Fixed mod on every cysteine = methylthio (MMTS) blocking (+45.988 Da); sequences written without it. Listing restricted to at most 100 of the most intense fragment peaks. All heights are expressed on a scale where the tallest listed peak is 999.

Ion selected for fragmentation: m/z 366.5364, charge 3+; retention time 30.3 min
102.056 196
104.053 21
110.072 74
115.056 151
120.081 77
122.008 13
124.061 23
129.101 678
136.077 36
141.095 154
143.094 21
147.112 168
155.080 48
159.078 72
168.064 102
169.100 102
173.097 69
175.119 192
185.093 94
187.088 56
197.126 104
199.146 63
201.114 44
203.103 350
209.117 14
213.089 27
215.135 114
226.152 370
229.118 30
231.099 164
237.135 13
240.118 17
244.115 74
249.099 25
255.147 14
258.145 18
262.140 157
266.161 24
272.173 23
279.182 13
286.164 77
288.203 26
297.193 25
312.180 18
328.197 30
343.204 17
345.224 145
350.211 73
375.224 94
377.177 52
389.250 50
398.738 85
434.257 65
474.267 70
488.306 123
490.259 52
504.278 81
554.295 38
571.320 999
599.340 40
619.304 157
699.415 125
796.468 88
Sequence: TEAPKPELGR 98%
Mods: none
Formula: C47H80N14O16
Monoisotopic mass: 1096.5877 Da
Precursor mass error: -0.3 ppm
Matched intensity: 42%
Bonds covered: 7 of 9
Identified fragments: 102.056 = immonium E | 175.119 = y1 | 203.103 = a2 | 213.089 = b2-H2O | 231.099 = b2 | 266.161 = y7+++ | 286.164 = y5++ | 297.193 = internal-APK | 328.197 = y3-NH3 | 345.224 = y3 | 350.211 = y6++ | 398.738 = y7++ | 434.257 = y8++ | 474.267 = y4 | 554.295 = y5-NH3 | 571.320 = y5 | 699.415 = y6 | 796.468 = y7

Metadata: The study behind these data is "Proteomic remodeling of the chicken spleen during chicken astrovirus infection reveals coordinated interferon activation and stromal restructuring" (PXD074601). The sample was sourced from Gallus gallus. Spleen homogenized in SDS buffer, FASP digestion with trypsin/LysC after TCEP reduction and MMTS alkylation; nanoAcquity UPLC RP-18 160 min gradient, Q Exactive, data-dependent top-12 MS/MS, label-free quantification. Enzymatic digestion was performed using trypsin. Measurements were performed with Q Exactive as the instrument.